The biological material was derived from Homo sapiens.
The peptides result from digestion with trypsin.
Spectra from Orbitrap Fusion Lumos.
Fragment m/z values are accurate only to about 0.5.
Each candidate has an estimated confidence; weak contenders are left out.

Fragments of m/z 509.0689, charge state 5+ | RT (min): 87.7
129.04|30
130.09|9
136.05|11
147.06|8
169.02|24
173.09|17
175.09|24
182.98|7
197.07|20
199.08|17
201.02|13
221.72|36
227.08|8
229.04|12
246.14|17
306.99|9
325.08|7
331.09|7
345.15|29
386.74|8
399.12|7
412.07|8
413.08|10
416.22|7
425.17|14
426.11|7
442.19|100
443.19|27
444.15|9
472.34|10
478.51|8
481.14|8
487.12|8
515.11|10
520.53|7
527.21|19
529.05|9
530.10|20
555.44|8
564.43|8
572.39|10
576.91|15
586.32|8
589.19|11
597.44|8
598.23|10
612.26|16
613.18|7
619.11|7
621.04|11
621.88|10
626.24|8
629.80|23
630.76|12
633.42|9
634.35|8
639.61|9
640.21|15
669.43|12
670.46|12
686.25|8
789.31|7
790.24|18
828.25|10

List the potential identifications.
QEDM[+15.9949]KGHFSISIPVKSDIAPVAR (confident, 98%)

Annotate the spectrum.
y(1) = 175.09 | y(4)++ = 221.72 | y(2) = 246.14 | y(3) = 345.15 | y(4)-NH3 = 425.17 | y(4) = 442.19 | y(4) isotope = 443.19 | y(11)++ = 576.91 | y(12)++ = 633.42 | y(8) = 828.25

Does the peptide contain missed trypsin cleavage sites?
n = 2; after K5 and K15.

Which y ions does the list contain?
y1, y2, y3, y4, y8, y11 and y12.

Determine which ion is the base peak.
That's y(4) at m/z 442.19, in other words the last 4 residues (PVAR), charge 1+.

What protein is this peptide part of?
Alpha-2-macroglobulin (A2M, P01023), residues 517 to 539.